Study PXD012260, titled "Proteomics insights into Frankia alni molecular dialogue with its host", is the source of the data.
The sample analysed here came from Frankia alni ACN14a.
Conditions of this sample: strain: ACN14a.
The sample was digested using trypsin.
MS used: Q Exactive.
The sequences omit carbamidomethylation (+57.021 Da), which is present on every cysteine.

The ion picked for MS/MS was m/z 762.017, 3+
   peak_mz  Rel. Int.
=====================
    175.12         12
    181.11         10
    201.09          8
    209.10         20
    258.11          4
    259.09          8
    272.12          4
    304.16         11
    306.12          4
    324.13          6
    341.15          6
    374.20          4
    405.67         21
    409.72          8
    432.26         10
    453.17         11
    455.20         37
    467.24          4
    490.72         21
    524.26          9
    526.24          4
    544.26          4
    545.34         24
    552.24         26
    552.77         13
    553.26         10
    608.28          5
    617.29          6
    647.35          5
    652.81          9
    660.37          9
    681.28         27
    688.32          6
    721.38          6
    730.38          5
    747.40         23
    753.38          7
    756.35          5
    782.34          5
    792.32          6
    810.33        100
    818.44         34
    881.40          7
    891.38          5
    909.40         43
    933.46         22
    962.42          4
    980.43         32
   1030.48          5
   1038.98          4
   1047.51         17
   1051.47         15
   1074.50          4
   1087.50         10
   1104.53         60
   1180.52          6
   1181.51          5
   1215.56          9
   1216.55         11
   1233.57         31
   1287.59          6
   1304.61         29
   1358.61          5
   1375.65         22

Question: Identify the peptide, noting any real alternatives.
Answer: HADEVEEVAAEGNDASDLKER [very strong, 99%]

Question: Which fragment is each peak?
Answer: 175.12 is y1+; 181.11 is a2+; 201.09 is internal AE; 209.10 is b2+; 258.11 is internal AEG; 259.09 is internal EE; 272.12 is internal AAE; 304.16 is y2+; 306.12 is b3-H2O+; 324.13 is b3+; 341.15 is b6++; 374.20 is y6++; 405.67 is b7++; 409.72 is y7++; 432.26 is y3+; 453.17 is b4+; 455.20 is b8++; 467.24 is y8++; 490.72 is b9++; 524.26 is y9++; 526.24 is b10++; 544.26 is y10-NH3++; 545.34 is y4+; 552.24 is b5+; 552.77 is y10++; 608.28 is y11-H2O++; 617.29 is y11++; 652.81 is y12++; 660.37 is y5+; 681.28 is b6+; 688.32 is y13++; 730.38 is y6-NH3+; 747.40 is y6+; 782.34 is a7+; 792.32 is b7-H2O+; 810.33 is b7+; 818.44 is y7+; 881.40 is a8+; 891.38 is b8-H2O+; 909.40 is b8+; 933.46 is y8+; 962.42 is b9-H2O+; 980.43 is b9+; 1030.48 is y9-NH3+; 1047.51 is y9+; 1051.47 is b10+; 1087.50 is y10-NH3+; 1104.53 is y10+; 1180.52 is b11+; 1215.56 is y11-H2O+; 1216.55 is y11-NH3+; 1233.57 is y11+; 1287.59 is y12-NH3+; 1304.61 is y12+; 1358.61 is y13-NH3+; 1375.65 is y13+

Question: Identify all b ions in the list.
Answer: b2, b3, b4, b5, b6, b7, b8, b9, b10 and b11.

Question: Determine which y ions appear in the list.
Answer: y1, y2, y3, y4, y5, y6, y7, y8, y9, y10, y11, y12 and y13.

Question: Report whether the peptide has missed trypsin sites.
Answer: The number of missed sites is 1: after K19.